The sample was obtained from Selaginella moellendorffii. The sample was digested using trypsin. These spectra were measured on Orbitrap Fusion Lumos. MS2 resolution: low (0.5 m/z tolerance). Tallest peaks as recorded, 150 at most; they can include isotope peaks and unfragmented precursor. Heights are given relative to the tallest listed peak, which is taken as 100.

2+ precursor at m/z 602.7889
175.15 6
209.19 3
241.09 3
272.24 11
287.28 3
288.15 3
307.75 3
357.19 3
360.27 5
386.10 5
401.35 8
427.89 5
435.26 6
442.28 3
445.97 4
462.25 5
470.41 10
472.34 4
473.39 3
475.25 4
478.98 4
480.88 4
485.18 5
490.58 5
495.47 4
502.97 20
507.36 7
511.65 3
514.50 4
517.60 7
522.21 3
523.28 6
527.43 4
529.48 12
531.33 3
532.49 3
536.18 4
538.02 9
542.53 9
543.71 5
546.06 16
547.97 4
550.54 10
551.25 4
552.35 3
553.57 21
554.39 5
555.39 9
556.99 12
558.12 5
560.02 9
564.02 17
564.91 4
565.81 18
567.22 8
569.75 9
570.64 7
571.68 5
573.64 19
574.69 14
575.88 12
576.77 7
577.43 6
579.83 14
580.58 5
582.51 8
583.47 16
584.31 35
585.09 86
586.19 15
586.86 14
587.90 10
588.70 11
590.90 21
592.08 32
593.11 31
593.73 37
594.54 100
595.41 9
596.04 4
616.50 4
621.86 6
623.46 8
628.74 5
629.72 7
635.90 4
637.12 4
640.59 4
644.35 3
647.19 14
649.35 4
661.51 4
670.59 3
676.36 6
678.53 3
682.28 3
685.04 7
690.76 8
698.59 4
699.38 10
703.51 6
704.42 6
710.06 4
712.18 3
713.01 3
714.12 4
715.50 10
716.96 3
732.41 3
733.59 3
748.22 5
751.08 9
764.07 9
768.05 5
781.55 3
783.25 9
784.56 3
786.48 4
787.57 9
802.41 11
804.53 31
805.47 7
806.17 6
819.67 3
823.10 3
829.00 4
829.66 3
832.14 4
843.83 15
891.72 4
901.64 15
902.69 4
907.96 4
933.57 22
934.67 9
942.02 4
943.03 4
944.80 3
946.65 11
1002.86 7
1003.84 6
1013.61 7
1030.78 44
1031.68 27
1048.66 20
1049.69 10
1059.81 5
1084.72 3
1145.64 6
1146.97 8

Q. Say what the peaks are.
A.
m/z 272.24: b2+
m/z 287.28: y2-NH3+
m/z 401.35: b3+
m/z 529.48: b4+
m/z 593.73: p-H2O++
m/z 715.50: b5+
m/z 784.56: b6-H2O+
m/z 787.57: y6-NH3+
m/z 802.41: b6+
m/z 804.53: y6+
m/z 805.47: y6+ isotope
m/z 901.64: b7+
m/z 902.69: b7+ isotope
m/z 933.57: y7+
m/z 934.67: y7+ isotope
m/z 1013.61: b8-NH3+
m/z 1030.78: b8+
m/z 1031.68: b8+ isotope
m/z 1048.66: y8+
m/z 1049.69: y8+ isotope

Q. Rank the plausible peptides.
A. RDEQWSVER [near certain]

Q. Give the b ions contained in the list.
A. b2, b3, b4, b5, b6, b7 and b8.

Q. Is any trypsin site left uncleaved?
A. Number missed: 1, directly after R1.

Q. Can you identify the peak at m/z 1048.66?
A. The ion y8+ gives the peak at m/z 1048.66; it corresponds to the last 8 residues (DEQWSVER), charge 1+.